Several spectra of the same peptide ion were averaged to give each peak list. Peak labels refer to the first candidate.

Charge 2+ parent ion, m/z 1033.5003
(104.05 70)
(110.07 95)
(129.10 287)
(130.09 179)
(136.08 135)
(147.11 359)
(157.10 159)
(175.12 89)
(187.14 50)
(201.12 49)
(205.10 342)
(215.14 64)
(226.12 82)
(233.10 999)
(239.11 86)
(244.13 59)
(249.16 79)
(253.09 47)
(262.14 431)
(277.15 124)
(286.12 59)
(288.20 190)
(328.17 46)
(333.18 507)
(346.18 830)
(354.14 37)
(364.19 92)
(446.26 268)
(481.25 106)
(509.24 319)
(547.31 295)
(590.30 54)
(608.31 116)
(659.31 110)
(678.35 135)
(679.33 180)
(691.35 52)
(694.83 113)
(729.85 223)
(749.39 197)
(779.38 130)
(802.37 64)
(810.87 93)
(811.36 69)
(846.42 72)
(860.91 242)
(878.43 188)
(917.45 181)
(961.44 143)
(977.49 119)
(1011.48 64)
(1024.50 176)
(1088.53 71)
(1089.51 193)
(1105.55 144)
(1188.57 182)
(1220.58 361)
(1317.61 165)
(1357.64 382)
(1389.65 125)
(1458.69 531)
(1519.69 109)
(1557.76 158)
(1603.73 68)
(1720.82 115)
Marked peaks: 233.10 (b2), 346.18 (b3), 1458.69 (y13), 333.18 (y3), 262.14 (y2), 1357.64 (y12), 1220.58 (y11), 147.11 (y1), 205.10 (a2), 509.24 (b4), 547.31 (y5), 129.10 (y1-18), 446.26 (y4), 860.91 (y15^2), 729.85 (y13^2), 749.39 (y7), 1089.51 (b9), 878.43 (y8), 1188.57 (b10), 917.45 (y16^2), 679.33 (y12^2), 130.09 (y1-17), 1024.50 (precursor-18^2), 1317.61 (b11), 1557.76 (y14), 1105.55 (y10), 961.44 (b8), 136.08 (Imm-Y), 678.35 (y6), 779.38 (y14^2), 277.15 (int IY), 977.49 (y9), 608.31 (b5), 1720.82 (y15), 694.83 (b12^2), 659.31 (b11^2), 1519.69 (b13), 481.25 (a4), 110.07 (Imm-H), 810.87 (b14^2), 364.19 (int YVT), 239.11 (int TH), 249.16 (int IY-28), 846.42 (b7), 1088.53 (y10-17), 104.05 (Imm-M), 811.36 (b14^2+i), 215.14 (int TL), 244.13 (y2-18), 590.30 (b5-18), 691.35 (b6-18), 187.14 (int TL-28), 201.12 (int VT), 253.09 (int HD), 328.17 (b3-18), 354.14 (int THD)
Match: TMIYVTHDQVEAMTLADK (high, 99%)
Monoisotopic mass: 2064.9860 Da
Backbone bonds with an ion: 16 of 17
From protein: Maltose/maltodextrin import ATP-binding protein MalK (malK, P68187)
Order taken from the database: T1-M2

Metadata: Species sampled: Escherichia coli. Fragmentation type: HCD.